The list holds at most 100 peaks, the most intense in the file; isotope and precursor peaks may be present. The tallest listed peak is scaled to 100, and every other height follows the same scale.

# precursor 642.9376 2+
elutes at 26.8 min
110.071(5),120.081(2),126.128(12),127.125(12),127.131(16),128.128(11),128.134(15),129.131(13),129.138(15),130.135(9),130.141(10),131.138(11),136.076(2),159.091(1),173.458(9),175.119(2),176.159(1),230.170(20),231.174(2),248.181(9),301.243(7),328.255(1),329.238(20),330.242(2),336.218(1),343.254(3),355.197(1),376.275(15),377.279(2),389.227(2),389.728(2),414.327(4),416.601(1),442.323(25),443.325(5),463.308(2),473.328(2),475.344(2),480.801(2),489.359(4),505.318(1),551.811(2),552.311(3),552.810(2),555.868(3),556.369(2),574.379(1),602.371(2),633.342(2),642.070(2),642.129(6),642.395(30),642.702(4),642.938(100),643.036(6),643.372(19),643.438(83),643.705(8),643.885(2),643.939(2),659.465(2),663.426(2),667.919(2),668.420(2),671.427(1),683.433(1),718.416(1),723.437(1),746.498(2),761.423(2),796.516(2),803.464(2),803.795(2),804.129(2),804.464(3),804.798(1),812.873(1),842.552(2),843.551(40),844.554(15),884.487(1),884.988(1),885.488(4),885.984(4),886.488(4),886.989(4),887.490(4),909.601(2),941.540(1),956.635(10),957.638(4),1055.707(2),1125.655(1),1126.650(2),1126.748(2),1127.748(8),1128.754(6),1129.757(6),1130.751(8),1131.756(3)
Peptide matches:
#1 [TMT6plex]-VIPSGIIK[TMT6plex] (near certain, 99%)
Modifications: a TMT 6/10/11-plex tag on the N-terminus and a TMT 6/10/11-plex tag on K8; Molecular formula: C55[13C]8H111N11[15N]2O14; Precursor error: +1.9 ppm; Matched intensity: 69%; Bond coverage: 7 of 7; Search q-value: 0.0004; Protein's organism: Homo sapiens; Measured neutral mass: 1283.861 Da
Peak annotations: reporter at 126.128, reporter at 127.125, reporter at 127.131, reporter at 128.128, reporter at 128.134, reporter at 129.131, reporter at 129.138, reporter at 130.135, reporter at 130.141, reporter at 131.138, whole tag at 230.170, whole tag+i at 231.174, a1 at 301.243, b1 at 329.238, b1+i at 330.242, int(IPSG) at 355.197, y1 at 376.275, y1+i at 377.279, a2 at 414.327, b2 at 442.323, b2+i at 443.325, y2 at 489.359, p^2 at 642.938, p^2+i at 643.438, p^2+2i at 643.939, y4 at 659.465, b5 at 683.433, y5 at 746.498, b6 at 796.516, y6 at 843.551, y6+i at 844.554, b7 at 909.601, y7 at 956.635, y7+i at 957.638

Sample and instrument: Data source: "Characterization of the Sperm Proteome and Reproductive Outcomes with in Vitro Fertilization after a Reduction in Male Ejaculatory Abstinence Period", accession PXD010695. Sampled organism(s): Homo sapiens. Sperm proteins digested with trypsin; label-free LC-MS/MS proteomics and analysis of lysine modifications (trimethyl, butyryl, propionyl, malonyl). Conditions of this sample: material: sperm from semen; clinical group: normal. enzyme=trypsin. MS/MS on Orbitrap Fusion, fragmentation by HCD.